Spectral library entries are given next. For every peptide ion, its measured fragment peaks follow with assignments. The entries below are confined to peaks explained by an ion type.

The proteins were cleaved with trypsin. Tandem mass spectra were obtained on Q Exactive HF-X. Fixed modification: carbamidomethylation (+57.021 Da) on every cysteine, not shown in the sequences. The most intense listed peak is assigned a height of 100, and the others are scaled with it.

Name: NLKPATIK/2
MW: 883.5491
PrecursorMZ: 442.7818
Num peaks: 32
129.1020 100 y1-H2O
130.0860 24 y1-NH3
141.1020 4 int PA-CO
147.1130 31 y1
169.0970 4 int PA
200.1400 54 a2
211.1080 2 b2-NH3
228.1340 10 b2
242.1870 6 y2-H2O
252.1340 5 int PAT-H2O
260.1970 8 y2
270.1450 12 int PAT
320.7060 3 y6-NH3++
329.2180 4 y6++
339.2030 5 b3-NH3
361.2450 6 y3
383.2300 6 int PATI
385.7600 3 y7++
398.2390 3 int KPAT
432.2820 3 y4
433.7760 2 p-H2O++
434.2690 11 p-NH3++
511.3250 11 y5-H2O
529.3350 65 y5
607.3540 4 b6-H2O
608.3450 2 b6-NH3
625.3680 8 b6
639.4190 6 y6-H2O
657.4300 35 y6
720.4390 2 b7-H2O
738.4530 3 b7
770.5130 4 y7
Confidence: 99%

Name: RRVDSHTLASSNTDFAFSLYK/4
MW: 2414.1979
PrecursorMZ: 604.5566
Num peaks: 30
110.0710 35 Imm-H
120.0810 100 Imm-F
129.1020 48 y1-H2O
130.0870 12 y1-NH3
136.0760 96 Imm-Y
147.1130 29 y1
173.1280 7 int SL-CO
191.1180 7 int FA-CO
201.1230 24 int SL
216.0980 14 int NT
219.1130 6 int FA
235.1070 8 int FS
310.1760 20 y2
364.1860 6 int SLY
483.2670 17 b8++
510.2930 12 y4
518.7850 21 b9++
527.3050 11 b4
553.2970 10 b10-H2O++
562.3010 8 b10++
596.8110 15 b11-H2O++
614.3300 6 b5
657.3610 21 y5
662.8400 30 b12++
728.3960 20 y6
761.8710 6 b14-H2O++
762.3630 11 b14-NH3++
770.8750 31 b14++
875.4650 18 y7
990.4920 11 y8
Confidence: 99%